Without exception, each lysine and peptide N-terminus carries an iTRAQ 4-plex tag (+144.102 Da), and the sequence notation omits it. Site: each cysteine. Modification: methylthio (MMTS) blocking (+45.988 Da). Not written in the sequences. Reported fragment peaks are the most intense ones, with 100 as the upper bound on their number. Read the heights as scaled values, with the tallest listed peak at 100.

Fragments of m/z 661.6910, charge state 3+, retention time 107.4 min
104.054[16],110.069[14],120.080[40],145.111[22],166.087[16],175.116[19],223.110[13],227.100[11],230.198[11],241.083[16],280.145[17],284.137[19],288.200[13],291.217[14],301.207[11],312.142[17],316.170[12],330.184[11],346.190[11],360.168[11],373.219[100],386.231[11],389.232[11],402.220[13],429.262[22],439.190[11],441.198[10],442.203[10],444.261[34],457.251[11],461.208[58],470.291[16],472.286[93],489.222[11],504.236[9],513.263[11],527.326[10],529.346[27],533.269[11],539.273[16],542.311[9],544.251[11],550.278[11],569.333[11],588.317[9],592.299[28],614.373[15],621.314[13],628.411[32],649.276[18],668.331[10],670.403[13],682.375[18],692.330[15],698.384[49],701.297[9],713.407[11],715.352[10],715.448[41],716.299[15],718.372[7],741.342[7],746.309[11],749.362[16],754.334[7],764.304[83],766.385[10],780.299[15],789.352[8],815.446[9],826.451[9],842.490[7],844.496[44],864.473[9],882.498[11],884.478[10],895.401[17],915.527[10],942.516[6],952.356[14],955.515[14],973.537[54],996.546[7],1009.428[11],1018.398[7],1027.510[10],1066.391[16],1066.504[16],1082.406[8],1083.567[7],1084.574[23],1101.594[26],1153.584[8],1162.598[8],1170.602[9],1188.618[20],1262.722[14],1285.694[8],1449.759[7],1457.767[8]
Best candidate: IDVPEPSQEESVQILR
Reliability: 99%
Alternative assignments: none found
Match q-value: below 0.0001; Neutral mass: 1982.051 Da; Residues whose order the peaks leave open: I1-D2, Q13-I14
Peak assignments: 175.116: y1 | 288.200: y2 | 529.346: y4 | 628.411: y5 | 715.448: y6 | 844.496: y7 | 973.537: y8 | 1101.594: y9 | 1188.618: y10 | 1285.694: y11 | 373.219: b2 | 472.286: b3 | 569.333: b4 | 698.384: b5 | 955.515: y8-H2O | 1083.567: y9-H2O | 1084.574: y9-NH3 | 1170.602: y10-H2O | 864.473: b7-H2O | 230.198: a1 | 441.198: internal DVPE

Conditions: Material from Acidithiobacillus ferrooxidans ATCC 53993 was analysed. Conditions of this sample: strain: ATCC 53993; material: cells; itraq mix: control (114), adapted to 100 mM CdSO4 (115), 60 min shock in 75 mM CdSO4 (116). For digestion, trypsin was used. Instrument of acquisition: TripleTOF 5600.